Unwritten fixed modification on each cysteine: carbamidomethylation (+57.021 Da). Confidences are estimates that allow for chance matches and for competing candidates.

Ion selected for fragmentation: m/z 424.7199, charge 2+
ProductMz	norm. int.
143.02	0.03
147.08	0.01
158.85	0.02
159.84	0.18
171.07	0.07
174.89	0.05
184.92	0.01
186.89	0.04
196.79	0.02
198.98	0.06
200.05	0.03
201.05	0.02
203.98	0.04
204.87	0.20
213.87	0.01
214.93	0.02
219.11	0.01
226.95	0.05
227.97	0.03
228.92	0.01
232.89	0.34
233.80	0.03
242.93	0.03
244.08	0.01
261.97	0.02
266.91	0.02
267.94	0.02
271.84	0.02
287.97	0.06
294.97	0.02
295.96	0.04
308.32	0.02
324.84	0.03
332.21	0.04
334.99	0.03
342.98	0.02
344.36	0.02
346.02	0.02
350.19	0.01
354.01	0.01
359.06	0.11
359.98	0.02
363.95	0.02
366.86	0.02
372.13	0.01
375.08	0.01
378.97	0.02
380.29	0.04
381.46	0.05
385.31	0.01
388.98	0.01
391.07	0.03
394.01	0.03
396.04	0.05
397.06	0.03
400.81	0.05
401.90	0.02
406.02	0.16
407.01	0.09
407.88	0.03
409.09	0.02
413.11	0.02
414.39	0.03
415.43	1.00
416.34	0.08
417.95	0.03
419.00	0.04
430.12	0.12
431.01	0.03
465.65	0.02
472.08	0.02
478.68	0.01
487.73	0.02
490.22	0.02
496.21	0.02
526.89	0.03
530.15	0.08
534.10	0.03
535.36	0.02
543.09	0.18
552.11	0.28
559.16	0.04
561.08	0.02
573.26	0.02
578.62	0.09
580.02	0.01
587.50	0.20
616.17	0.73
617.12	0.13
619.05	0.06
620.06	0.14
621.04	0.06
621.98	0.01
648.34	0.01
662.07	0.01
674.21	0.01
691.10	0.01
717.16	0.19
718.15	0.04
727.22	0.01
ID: MTGEAALR
How sure: 99%
PTMs: none
Chemical formula: C34H61N11O12S
Calculated monoisotopic mass: 847.4222 Da
Precursor error: +3.6 ppm
Intensity explained: 52%
Bond coverage: 7 of 7
From protein: Bifunctional NAD(P)H-hydrate repair enzyme Nnr (nnr, P31806)
Species: Escherichia coli
Ion assignments:
mz,ion
174.89,y(1)
204.87,a(2)
214.93,b(2)-H2O
232.89,b(2)
271.84,b(3)-H2O
287.97,y(2)
359.06,y(3)
359.98,y(3) isotope
413.11,y(4)-NH3
415.43,precursor-H2O^2+
419.00,b(4)
430.12,y(4)
431.01,y(4) isotope
543.09,b(6)-H2O
559.16,y(5)
616.17,y(6)
617.12,y(6) isotope
717.16,y(7)
718.15,y(7) isotope

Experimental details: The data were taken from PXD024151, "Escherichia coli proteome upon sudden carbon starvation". Organism of origin: Escherichia coli. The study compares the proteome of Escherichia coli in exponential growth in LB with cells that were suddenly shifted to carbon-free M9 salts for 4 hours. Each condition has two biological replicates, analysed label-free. Recorded for this sample: material: cells. enzyme=trypsin. Data were collected with CID fragmentation on LTQ Orbitrap Elite. Low-resolution MS/MS; allow 0.5 m/z on fragment masses.